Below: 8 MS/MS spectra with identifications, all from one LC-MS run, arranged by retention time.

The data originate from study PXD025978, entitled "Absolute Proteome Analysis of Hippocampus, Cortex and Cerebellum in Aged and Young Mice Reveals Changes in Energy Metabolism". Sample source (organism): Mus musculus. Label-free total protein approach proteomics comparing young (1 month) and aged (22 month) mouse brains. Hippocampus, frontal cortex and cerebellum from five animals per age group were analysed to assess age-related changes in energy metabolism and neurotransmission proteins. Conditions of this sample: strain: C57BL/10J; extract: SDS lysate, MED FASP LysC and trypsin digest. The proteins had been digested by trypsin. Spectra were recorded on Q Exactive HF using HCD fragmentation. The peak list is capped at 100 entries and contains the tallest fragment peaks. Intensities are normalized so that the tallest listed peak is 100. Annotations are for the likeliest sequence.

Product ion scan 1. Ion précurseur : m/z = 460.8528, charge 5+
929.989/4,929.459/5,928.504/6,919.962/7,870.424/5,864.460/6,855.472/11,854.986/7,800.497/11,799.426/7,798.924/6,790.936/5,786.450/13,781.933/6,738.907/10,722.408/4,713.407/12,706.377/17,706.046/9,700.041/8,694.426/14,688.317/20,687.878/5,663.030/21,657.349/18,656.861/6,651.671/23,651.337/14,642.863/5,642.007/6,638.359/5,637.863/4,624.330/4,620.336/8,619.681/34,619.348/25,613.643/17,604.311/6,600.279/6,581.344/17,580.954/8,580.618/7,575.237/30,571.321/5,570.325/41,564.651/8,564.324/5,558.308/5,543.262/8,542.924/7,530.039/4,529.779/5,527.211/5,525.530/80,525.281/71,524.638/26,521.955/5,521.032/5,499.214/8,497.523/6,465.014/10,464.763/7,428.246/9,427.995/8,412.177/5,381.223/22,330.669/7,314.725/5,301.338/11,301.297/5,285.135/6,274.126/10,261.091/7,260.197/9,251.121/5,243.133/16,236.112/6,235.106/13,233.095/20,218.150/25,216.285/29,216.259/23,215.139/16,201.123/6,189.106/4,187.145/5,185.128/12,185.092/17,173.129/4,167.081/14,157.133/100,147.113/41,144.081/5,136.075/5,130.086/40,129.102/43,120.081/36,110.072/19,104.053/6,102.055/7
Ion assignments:
y1 +K	147.113
y2 +L	260.197
y5(2+) +RLV	314.725
y7 +GD	800.497
y14(2+)	786.450
y14(3+)	524.638
y15(2+) +H	854.986
y15(3+)	570.325
y16(3+) +F	619.348
y17(3+) +M	663.030
y18(3+) +E	706.046
b2 +AI	185.128
y1-18	129.102
y1-17	130.086
a2	157.133
imm E	102.055
imm M	104.053
imm H	110.072
imm F	120.081
y16(3+)+i	619.681
y18(3+)+i	706.377
Sequence: AIEMFHFRGPSQVGDRLVLK, 0.90
Modified residues: none
Error: +0.7 ppm
Bond coverage: 9 of 19
Source protein: Acyl-coenzyme A thioesterase 11 (Acot11, Q8VHQ9)

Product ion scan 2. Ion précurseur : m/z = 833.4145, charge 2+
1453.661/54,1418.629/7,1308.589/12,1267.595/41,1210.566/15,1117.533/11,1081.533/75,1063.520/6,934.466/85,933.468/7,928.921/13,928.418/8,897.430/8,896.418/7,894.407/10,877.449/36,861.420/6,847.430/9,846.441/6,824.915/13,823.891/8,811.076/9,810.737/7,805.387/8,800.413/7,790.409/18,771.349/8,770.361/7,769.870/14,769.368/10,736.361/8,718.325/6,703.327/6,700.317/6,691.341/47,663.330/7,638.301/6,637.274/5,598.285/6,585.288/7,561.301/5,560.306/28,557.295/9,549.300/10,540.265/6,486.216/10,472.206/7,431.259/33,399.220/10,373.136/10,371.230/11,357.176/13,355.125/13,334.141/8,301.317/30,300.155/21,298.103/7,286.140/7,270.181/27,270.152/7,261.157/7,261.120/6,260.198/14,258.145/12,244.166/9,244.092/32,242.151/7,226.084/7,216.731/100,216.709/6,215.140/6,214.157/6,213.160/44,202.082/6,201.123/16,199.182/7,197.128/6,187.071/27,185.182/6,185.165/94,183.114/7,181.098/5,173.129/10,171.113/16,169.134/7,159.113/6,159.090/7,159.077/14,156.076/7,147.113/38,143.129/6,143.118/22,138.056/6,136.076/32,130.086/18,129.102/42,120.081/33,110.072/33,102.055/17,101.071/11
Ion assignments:
y1 +K	147.113
y2 +L	260.198
y4 +GN	431.259
y5 +E	560.306
y6 +M	691.341
y7 +V	790.409
y8 +S	877.449
y9 +G	934.466
y10 +F	1081.533
y11 +E	1210.566
y12 +G	1267.595
y14 +GE	1453.661
b2 +VL	213.160
b3 +G	270.181
b4 +E	399.220
b6 +GE	585.288
y1-18	129.102
y1-17	130.086
y10-18	1063.520
y14-18(2+)	718.325
a2	185.165
a4	371.230
a6	557.295
int. LG-28	143.118
int. GE-28	159.077
int. LG	171.113
int. GE	187.071
int. GEG-18	226.084
int. GEG	244.092
int. LGE	300.155
int. GEF	334.141
int. LGEG	357.176
int. GEGE	373.136
imm E	102.055
imm F	120.081
Sequence: VLGEGEFGSVMEGNLK, 0.99
Modified residues: none
Error: +3.9 ppm
Bond coverage: 13 of 15
Source protein: Tyrosine-protein kinase Mer (Mertk, Q60805)

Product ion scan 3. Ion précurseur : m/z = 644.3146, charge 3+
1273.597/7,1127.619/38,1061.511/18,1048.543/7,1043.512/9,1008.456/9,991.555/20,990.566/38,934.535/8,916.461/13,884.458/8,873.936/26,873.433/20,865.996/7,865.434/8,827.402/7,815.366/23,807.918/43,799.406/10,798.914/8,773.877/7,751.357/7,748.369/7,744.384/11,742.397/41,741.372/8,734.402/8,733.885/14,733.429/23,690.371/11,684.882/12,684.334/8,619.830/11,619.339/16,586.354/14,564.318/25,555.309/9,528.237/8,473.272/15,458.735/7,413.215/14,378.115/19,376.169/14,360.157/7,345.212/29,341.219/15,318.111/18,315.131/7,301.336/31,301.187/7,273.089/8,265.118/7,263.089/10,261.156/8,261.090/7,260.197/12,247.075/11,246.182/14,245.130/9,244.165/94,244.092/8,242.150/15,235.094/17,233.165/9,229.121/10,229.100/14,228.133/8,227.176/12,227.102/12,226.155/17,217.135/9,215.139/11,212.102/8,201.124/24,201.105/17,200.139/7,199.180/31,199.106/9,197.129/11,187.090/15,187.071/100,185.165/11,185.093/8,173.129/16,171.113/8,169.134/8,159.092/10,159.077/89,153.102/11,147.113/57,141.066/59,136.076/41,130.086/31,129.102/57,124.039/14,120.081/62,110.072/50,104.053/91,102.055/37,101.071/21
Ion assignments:
y1 +K	147.113
y2 +L	260.197
y6	690.371
y8 +PE	916.461
y8(2+)	458.735
b2 +NE	244.092
b3 +A	315.131
y1-18	129.102
y1-17	130.086
imm E	102.055
imm F	120.081
Sequence: NEAVVFPEEPEVSEDLK, 0.90
Modified residues: none
Error: +0.6 ppm
Bond coverage: 6 of 16
Source protein: Calcium/calmodulin-dependent protein kinase kinase 1 (Camkk1, Q8VBY2)

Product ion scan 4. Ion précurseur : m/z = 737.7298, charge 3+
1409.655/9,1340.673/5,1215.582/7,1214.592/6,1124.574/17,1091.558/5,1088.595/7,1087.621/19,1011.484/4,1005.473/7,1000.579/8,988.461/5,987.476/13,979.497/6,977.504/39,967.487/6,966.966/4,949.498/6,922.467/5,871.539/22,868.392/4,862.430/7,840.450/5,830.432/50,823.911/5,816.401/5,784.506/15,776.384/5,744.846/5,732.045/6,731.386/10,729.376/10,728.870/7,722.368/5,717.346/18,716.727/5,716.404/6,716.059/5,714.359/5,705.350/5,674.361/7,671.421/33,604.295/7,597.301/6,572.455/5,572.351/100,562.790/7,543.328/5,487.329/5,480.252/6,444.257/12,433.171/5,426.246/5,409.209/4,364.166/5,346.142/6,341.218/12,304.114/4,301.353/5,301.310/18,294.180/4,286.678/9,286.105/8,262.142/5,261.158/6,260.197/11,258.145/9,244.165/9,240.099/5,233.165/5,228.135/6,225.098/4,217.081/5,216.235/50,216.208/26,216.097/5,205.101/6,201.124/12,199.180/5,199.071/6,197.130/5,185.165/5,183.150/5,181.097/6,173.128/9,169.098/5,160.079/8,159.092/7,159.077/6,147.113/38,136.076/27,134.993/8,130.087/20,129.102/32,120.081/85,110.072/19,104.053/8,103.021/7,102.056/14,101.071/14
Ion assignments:
y1 +K	147.113
y5	572.351
y5(2+)	286.678
y6 +V	671.421
y7 +L	784.506
y8 +S	871.539
y9 +E	1000.579
y10 +S	1087.621
b7	717.346
b8 +L	830.432
b9 +F	977.504
b10 +F	1124.574
b10(2+)	562.790
y1-18	129.102
y1-17	130.087
b9-18(2+)	480.252
b11-18(2+)	597.301
b13-18	1409.655
int. SL-28	173.128
int. VP	197.130
int. SE-18	199.071
int. SL	201.124
int. SE	217.081
int. LF-28	233.165
int. LF	261.158
int. SES-18	286.105
int. SES	304.114
int. PTAR	426.246
imm E	102.056
imm F	120.081
Sequence: STSRDAVLFFSESLVPTARK, 0.99
Modified residues: none
Error: -0.9 ppm
Bond coverage: 10 of 19
Source protein: Stalled ribosome sensor GCN1 (Gcn1, E9PVA8)

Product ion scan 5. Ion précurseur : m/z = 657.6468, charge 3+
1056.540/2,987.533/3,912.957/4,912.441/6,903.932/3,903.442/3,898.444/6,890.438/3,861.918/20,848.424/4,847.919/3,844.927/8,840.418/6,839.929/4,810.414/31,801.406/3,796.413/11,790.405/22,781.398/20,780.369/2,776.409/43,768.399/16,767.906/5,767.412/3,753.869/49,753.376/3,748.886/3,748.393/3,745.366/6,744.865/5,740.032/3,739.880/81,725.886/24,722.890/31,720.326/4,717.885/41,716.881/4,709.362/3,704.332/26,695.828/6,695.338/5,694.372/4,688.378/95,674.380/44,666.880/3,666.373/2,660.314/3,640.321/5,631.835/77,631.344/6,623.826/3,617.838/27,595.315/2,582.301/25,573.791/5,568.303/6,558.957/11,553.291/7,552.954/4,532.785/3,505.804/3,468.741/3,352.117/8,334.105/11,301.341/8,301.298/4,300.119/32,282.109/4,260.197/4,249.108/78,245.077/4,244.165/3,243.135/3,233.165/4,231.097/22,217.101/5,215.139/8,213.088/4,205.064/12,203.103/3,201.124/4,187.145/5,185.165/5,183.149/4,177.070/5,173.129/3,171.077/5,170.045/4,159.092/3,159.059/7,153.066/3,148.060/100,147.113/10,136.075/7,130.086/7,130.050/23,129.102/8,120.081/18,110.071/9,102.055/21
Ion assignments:
y1 +E	148.060
y2 +T	249.108
y3 +C	352.117
b2 +ED	245.077
b12(2+)	704.332
b13(2+) +V	753.869
b14(2+) +L	810.414
b15(2+) +C	861.918
b16(2+) +T	912.441
y1-18	130.050
y2-18	231.097
y3-18	334.105
b12-17(2+)	695.828
b13-18(2+)	744.865
b14-18(2+)	801.406
b16-18(2+)	903.442
b16-17(2+)	903.932
a1	102.055
int. PRSFYE	780.369
imm F	120.081
imm Y	136.075
b13-18(2+)+i	745.366
Sequence: EDPRSFYERGVAVLCTE, 0.90
Modified residues: none
Error: -0.9 ppm
Bond coverage: 6 of 16
Source protein: Cytoplasmic dynein 1 heavy chain 1 (Dync1h1, Q9JHU4)

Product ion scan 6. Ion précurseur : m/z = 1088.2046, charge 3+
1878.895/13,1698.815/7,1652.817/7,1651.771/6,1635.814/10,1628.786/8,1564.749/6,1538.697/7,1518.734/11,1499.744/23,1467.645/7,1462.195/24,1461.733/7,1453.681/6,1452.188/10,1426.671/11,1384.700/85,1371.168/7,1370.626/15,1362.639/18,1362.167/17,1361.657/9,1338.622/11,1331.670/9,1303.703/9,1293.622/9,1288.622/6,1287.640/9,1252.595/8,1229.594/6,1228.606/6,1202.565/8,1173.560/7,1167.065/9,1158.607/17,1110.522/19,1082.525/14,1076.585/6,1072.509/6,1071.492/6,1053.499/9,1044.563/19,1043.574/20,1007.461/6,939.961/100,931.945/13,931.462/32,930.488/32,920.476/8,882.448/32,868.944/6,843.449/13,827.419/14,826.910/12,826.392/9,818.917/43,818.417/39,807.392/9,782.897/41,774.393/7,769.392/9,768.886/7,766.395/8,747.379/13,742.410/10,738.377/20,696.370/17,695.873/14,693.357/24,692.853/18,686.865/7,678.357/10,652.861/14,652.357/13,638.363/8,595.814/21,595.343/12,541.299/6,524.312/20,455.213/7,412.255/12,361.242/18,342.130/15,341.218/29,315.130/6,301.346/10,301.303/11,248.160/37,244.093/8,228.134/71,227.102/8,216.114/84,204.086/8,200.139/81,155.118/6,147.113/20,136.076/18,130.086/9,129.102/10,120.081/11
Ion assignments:
y1 +K	147.113
y2 +T	248.160
y3 +I	361.242
y4 +Y	524.312
y5 +A	595.343
y6 +F	742.410
y7 +T	843.449
y8 +S	930.488
y9 +L	1043.574
y10 +D	1158.607
y11 +E	1287.640
y12 +P	1384.700
y12(2+)	692.853
y13 +D	1499.744
y15 +AQ	1698.815
y22(2+)	1228.606
y24(2+) +HE	1361.657
b2 +NI	228.134
b3 +I	341.218
b4 +A	412.255
b5 +E	541.299
b6 +H	678.357
b7 +E	807.392
b8 +I	920.476
b9 +R	1076.585
b10(2+) +N	595.814
b11 +I	1303.703
b11(2+)	652.357
b12(2+) +S	695.873
b13(2+) +C	747.379
b14(2+) +A	782.897
b15 +A	1635.814
b15(2+)	818.417
b16(2+) +Q	882.448
b17 +D	1878.895
b17(2+)	939.961
b20(2+) +PED	1110.522
b21(2+) +L	1167.065
y1-18	129.102
y1-17	130.086
b12-18(2+)	686.865
b13-18(2+)	738.377
b14-17(2+)	774.393
b23-17(2+)	1252.595
a2	200.139
p-17(3+)	1082.525
int. PE	227.102
int. QD	244.093
int. AQD	315.130
int. DPE	342.130
int. PEDL	455.213
imm F	120.081
imm Y	136.076
b11(2+)+i	652.861
y12(2+)+i	693.357
b12(2+)+i	696.370
b15(2+)+i	818.917
y24(2+)+i	1362.167
Sequence: NIIAEHEIRNISCAAQDPEDLSTFAYITK, 0.99
Modified residues: none
Error: -1.7 ppm
Bond coverage: 27 of 28
Source protein: Ankyrin repeat and sterile alpha motif domain-containing protein 1B (Anks1b, Q8BIZ1)

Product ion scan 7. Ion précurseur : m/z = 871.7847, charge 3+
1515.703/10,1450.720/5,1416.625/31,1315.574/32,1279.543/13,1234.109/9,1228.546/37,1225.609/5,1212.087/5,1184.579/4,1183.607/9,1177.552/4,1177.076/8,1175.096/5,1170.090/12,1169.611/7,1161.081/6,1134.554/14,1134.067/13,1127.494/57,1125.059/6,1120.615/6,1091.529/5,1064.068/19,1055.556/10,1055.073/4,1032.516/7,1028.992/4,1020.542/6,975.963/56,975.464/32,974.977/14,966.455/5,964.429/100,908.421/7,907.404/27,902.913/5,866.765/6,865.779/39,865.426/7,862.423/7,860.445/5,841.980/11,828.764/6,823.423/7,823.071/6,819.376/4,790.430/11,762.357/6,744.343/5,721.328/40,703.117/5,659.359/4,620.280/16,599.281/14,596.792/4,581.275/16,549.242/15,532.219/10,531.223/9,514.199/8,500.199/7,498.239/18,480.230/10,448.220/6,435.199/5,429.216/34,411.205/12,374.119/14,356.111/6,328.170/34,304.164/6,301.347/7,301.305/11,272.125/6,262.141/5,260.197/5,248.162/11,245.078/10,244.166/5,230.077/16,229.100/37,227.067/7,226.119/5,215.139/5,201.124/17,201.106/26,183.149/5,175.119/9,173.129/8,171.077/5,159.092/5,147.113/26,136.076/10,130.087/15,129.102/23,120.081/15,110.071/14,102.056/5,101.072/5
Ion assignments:
y1 +K	147.113
y2 +T	248.162
y15(2+)	841.980
y18(2+) +LED	1020.542
y19(2+) +S	1064.068
y20(2+) +I	1120.615
y21(3+) +E	790.430
y22(3+) +D	828.764
b2 +ED	245.078
b3 +E	374.119
b20(2+)	1134.067
b21(2+) +V	1183.607
b22(2+) +T	1234.109
y1-18	129.102
y1-17	130.087
y19-18(2+)	1055.073
y19-17(2+)	1055.556
b2-18	227.067
b3-18	356.111
b20-18(2+)	1125.059
b21-17(2+)	1175.096
b22-17(2+)	1225.609
a1	102.056
p-18(3+)	865.779
Sequence: EDEISLEDLIERERSALGPNVTK, 0.90
Modified residues: none
Error: +1.1 ppm
Bond coverage: 9 of 22
Source protein: Zinc finger CCCH domain-containing protein 15 (Zc3h15, Q3TIV5)

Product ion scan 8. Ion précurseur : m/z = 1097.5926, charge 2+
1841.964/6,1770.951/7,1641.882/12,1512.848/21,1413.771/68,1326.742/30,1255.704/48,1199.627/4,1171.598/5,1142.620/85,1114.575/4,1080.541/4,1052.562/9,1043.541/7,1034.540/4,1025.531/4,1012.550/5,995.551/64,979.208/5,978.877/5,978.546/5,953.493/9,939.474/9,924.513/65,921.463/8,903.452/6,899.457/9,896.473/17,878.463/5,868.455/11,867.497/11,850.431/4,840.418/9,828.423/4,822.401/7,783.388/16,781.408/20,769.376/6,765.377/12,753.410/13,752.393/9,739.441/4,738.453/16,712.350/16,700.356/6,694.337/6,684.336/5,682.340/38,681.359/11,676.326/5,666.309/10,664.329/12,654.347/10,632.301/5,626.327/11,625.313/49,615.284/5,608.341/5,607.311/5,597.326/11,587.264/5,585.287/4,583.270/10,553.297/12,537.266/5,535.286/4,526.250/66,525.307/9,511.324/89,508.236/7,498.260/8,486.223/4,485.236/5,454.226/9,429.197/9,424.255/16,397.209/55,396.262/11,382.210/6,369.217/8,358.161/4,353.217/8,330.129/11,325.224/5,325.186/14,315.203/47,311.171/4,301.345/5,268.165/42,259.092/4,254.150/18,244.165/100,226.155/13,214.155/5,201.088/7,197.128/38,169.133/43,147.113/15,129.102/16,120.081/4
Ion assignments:
y1 +K	147.113
y2 +P	244.165
y3 +A	315.203
y5 +PV	511.324
y7 +LN	738.453
y8 +E	867.497
y9 +G	924.513
y10 +A	995.551
y11 +F	1142.620
y12 +L	1255.704
y13 +A	1326.742
y14 +S	1413.771
y15 +V	1512.848
y16 +E	1641.882
y18 +AE	1841.964
b3 +GVP	254.150
b4 +V	353.217
b5 +A	424.255
b6 +E	553.297
b7 +E	682.340
b8 +V	781.408
b10 +SA	939.474
b11 +L	1052.562
b12 +F	1199.627
y4-18	396.262
y6-17	608.341
b6-18	535.286
b7-18	664.329
b9-18	850.431
b10-18	921.463
a2	129.102
a3	226.155
a4	325.224
a7	654.347
a8	753.410
int. VP-28	169.133
int. VP	197.128
int. AE	201.088
int. EE	259.092
int. PVA	268.165
int. NPV	311.171
int. LNP	325.186
int. AEE	330.129
int. EEV	358.161
int. NPVA	382.210
int. PVAE	397.209
int. VAEE	429.197
int. PVAEE	526.250
imm F	120.081
Sequence: GVPVAEEVSALFAGELNPVAPK, 0.99
Modified residues: none
Error: +1.1 ppm
Bond coverage: 17 of 21
Source protein: AP-3 complex subunit delta-1 (Ap3d1, O54774)